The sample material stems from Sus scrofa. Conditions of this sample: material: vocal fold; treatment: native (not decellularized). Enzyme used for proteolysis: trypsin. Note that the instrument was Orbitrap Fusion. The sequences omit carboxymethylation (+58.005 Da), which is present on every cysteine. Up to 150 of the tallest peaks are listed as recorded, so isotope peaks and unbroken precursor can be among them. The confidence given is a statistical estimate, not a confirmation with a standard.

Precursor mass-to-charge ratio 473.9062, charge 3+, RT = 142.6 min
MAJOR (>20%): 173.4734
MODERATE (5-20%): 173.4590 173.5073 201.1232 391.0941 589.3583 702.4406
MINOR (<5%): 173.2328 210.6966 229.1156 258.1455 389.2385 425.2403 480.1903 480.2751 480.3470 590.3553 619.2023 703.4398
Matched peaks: 589.36 y5 | 201.12 a2 | 702.44 y6 | 391.09 int CND | 619.20 b5 | 389.24 y3 | 229.12 b2 | 703.44 y6+i | 258.15 y2-18
Peptide call: DICNDVLSLLEK, fairly confident, 90%
PTMs: only the fixed ones; Chemical formula: C60H102N14O23S; Theoretical neutral mass: 1418.6963 Da; Error: +0.3 ppm; Intensity explained: 26%; Backbone bonds with an ion: 5 of 11; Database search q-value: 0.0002; Measured neutral mass: 1418.697 Da; Order not fixed by the main ion series: D1-I2, C3-D5, S8-L9, L10-K12